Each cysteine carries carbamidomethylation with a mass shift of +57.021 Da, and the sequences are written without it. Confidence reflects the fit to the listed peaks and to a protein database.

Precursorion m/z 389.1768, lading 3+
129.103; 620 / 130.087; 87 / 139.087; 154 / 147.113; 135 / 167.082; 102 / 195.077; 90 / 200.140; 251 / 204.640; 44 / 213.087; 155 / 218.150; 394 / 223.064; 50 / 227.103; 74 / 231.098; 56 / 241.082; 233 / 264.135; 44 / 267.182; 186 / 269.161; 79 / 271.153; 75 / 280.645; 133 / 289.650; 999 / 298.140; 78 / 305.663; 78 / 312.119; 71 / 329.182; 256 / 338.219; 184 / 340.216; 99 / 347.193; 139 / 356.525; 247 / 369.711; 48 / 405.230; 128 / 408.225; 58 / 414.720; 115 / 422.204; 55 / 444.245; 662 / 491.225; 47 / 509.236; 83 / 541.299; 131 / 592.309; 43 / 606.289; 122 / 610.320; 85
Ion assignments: [(129.103, "y1-18"), (130.087, "y1-17"), (147.113, "y1"), (200.140, "y2-18"), (218.150, "y2"), (231.098, "a2"), (241.082, "b2-18"), (271.153, "y5^2"), (298.140, "int. PEA"), (305.663, "y6-98^2"), (312.119, "b3-18"), (329.182, "y3-18"), (347.193, "y3"), (369.711, "y7-98^2"), (405.230, "y8-98^2"), (444.245, "y4"), (541.299, "y5"), (610.320, "y6-98")]
Interpretation: EEAKS(ph)PPEAK
Confidence in the match: firm, 99%
Mods: phosphorylation on S5; Molecular formula: C46H77N12O21P; Monoisotopic mass: 1164.5064 Da; Mass error: +1.9 ppm; Share of listed intensity explained: 53%; Bonds covered: 5 of 9; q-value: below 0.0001; Source protein: Neurofilament heavy polypeptide (NEFH, P12036); Protein positions: 556-565; Observed mass: 1164.509 Da; Order not fixed by the main ion series: E1-S5

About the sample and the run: Sample origin: Homo sapiens. Conditions of this sample: material: brain tissue, entorhinal cortex; clinical group: Alzheimer's disease (Braak stage III-IV); extract: Fe(III)-IMAC phosphopeptide enrichment. Peptides were generated by digestion with trypsin. Instrument: Q Exactive HF, HCD.